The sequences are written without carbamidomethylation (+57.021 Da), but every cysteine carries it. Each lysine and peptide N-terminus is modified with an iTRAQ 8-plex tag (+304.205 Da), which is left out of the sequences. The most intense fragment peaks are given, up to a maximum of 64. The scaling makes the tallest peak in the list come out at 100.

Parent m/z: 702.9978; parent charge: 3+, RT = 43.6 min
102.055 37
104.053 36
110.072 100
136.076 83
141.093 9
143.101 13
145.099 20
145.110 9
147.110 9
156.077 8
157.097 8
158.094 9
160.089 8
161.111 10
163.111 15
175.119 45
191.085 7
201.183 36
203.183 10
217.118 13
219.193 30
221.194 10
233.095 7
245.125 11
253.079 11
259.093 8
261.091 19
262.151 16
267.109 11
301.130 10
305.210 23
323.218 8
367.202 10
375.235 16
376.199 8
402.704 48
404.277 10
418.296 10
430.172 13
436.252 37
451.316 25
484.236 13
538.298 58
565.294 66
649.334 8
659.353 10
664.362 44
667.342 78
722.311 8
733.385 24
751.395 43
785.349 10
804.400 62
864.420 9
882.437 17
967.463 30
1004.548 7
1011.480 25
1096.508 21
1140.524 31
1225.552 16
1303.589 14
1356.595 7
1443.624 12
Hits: {"MEVSMEEYHEYISR": 0.99}
Modified residues: only the fixed ones
Bond coverage: 13 of 13
Organism: Penaeus vannamei
Observed mass: 2105.972 Da
What each peak is: 110.072 = imm. H; 136.076 = imm. Y; 667.342 = y5; 565.294 = b2; 804.400 = y6; 538.298 = y4; 402.704 = y6 2+; 175.119 = y1; 664.362 = b3; 751.395 = b4; 436.252 = b1; 102.055 = imm. E; 104.053 = imm. M; 1140.524 = b7; 967.463 = y7; 1011.480 = b6; 733.385 = b4-H2O; 1096.508 = y8; 261.091 = internal-ME; 882.437 = b5; 1225.552 = y9; 375.235 = y3; 262.151 = y2; 1303.589 = b8; 430.172 = internal-EYH; 484.236 = y7 2+; 1443.624 = y11; 267.109 = internal-HE; 245.125 = y2-NH3; 785.349 = b10 2+; 301.130 = internal-YH; 864.420 = b5-H2O; 158.094 = y1-NH3; 649.334 = y5-H2O; 259.093 = internal-EE; 722.311 = y11 2+; 1356.595 = y10; 233.095 = internal-ME-CO

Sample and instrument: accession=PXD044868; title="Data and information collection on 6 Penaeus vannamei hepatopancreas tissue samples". The sample under study is from Penaeus vannamei. Sample details: material: hepatopancreas; treatment: white spot syndrome virus infection; time: 12 h post infection. Peptides were produced with trypsin as the protease. Instrument of acquisition: Q Exactive HF.